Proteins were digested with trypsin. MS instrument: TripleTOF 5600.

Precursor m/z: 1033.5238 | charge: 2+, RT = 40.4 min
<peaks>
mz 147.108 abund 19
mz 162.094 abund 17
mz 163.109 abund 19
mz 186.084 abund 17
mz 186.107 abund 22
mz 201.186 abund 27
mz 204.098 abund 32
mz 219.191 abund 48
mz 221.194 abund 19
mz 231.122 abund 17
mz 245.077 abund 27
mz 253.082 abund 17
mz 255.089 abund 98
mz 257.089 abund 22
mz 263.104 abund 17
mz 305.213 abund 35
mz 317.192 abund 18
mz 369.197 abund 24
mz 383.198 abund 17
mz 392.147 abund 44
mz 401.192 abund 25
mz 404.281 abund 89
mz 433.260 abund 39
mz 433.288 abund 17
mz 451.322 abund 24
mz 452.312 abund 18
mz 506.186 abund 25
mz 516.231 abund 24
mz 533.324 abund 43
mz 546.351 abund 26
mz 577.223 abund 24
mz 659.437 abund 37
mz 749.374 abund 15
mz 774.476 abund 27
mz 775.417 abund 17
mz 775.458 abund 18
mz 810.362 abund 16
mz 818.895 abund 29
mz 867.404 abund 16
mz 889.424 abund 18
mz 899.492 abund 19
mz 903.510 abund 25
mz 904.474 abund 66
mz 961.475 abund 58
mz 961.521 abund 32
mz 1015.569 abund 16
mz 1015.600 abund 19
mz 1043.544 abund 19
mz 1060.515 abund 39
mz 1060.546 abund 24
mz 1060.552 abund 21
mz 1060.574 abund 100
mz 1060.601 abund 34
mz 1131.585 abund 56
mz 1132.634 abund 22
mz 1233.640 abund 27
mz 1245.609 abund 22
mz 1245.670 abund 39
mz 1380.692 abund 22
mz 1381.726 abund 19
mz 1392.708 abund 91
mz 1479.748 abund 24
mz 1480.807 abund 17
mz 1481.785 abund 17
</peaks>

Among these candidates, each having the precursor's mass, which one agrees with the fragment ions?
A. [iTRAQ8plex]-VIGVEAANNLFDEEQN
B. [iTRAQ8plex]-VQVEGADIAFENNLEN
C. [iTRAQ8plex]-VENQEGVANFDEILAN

Which one? C, [iTRAQ8plex]-VENQEGVANFDEILAN.

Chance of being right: 0.99
Peak assignments: 204.098 y(2); 305.213 tag ion; 392.147 FDE internal; 404.281 b(1); 506.186 NFDE internal; 533.324 b(2); 775.417 b(4); 904.474 b(5); 961.475 b(6); 1043.544 b(7)-NH3; 1060.552 b(7); 1131.585 b(8); 1392.708 b(10)